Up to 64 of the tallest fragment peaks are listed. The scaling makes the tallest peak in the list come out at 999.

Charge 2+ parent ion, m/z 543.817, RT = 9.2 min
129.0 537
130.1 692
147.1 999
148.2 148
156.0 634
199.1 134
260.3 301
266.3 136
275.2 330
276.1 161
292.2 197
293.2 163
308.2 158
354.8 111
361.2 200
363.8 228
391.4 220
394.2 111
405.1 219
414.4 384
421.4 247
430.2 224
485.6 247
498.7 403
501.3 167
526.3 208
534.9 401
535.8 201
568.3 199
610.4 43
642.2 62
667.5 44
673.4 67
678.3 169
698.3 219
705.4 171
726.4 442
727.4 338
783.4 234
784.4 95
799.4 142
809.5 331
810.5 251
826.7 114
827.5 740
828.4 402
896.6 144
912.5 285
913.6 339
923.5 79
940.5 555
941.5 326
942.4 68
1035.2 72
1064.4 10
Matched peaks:
129.0	y1-H2O
147.1	y1
260.3	y2
414.4	b3
534.9	precursor-H2O^2
642.2	b5
673.4	y6
809.5	b7-H2O
827.5	b7
828.4	b7 M+1
912.5	a8
923.5	b8-NH3
940.5	b8
941.5	b8 M+1
Candidate sequences:
- QERVEKGLK | 70%
- SSRLGPTQLK | 10%
The fragments do not clearly separate these candidates.
Observed mass: 1085.619 Da

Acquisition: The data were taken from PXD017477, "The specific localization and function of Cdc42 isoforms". Sampled organism(s): Homo sapiens. Sample details: strain: HEK; material: cell lysate; extract: GFP-Trap immunoprecipitation, on-bead trypsin/LysC digest; time: 2 days after transfection. Proteolysis was carried out with trypsin. The mass spectrometer used was Orbitrap Fusion, with HCD as the fragmentation method. MS2 resolution: low (0.5 m/z tolerance).